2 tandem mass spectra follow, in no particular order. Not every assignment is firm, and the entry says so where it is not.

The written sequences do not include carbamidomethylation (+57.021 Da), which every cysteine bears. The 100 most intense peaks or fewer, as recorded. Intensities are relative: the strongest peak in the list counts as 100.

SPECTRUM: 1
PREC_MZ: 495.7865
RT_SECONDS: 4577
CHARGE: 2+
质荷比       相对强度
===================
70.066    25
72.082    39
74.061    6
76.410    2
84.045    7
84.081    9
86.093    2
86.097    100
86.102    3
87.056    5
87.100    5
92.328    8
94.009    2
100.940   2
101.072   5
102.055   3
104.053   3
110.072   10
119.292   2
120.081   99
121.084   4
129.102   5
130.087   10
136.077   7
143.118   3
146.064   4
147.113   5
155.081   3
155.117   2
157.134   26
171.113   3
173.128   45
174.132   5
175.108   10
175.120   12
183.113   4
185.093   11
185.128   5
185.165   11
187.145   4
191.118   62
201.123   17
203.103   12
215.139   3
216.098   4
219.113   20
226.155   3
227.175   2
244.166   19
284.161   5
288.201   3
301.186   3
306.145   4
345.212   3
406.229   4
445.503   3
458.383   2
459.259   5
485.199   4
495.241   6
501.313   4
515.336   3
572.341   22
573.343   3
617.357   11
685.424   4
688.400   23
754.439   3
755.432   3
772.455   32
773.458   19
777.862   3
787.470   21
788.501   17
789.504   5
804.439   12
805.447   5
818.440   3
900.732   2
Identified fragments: 147.113 [y1], 244.166 [y2], 345.212 [y3], 459.259 [y4], 572.341 [y5], 685.424 [y6], 772.455 [y7], 219.113 [b2], 306.145 [b3], 129.102 [y1-H2O], 130.087 [y1-NH3], 226.155 [y2-H2O], 755.432 [y7-NH3], 191.118 [a2], 173.128 [SI-CO internal], 183.113 [SI-H2O internal], 201.123 [SI internal], 216.098 [NT internal], 227.175 [IL internal], 70.066 [imm P], 74.061 [imm T], 84.081 [imm K-NH3], 86.097 [imm L/I], 87.056 [imm N], 120.081 [imm F], 87.100 [imm L/I isotope], 121.084 [imm F isotope], 174.132 [SI-CO internal isotope], 573.343 [y5 isotope], 773.458 [y7 isotope]
Peptide matches: {"AFSILNTPK": 0.99}
Modified residues: none; Organism: Mus musculus; Residues the ladder does not order: A1-F2

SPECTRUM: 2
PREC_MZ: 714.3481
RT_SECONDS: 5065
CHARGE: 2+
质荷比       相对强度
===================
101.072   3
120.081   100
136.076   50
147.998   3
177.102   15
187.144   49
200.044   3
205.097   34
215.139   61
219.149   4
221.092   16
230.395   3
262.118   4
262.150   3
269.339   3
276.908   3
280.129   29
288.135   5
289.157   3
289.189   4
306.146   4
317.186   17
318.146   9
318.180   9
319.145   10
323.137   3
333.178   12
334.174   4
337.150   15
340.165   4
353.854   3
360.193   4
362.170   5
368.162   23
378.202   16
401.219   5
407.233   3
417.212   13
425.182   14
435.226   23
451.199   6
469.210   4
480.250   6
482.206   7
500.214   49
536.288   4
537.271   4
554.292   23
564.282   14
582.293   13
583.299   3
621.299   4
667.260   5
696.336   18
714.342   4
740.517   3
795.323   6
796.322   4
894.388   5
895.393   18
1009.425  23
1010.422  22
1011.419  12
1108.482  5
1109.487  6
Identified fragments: 262.150 [y2], 667.260 [y5], 795.323 [y6], 894.388 [y7], 1108.482 [y9], 318.180 [b3], 101.072 [imm Q], 120.081 [imm F], 796.322 [y6 isotope], 895.393 [y7 isotope], 1109.487 [y9 isotope]
Peptide matches: {"LGFVDVQNCMSR picked at isotope +2": 0.75}

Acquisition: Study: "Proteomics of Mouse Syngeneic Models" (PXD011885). The sample originates from Mus musculus. Enzymatic digestion was performed using trypsin. Measured on Q Exactive (HCD).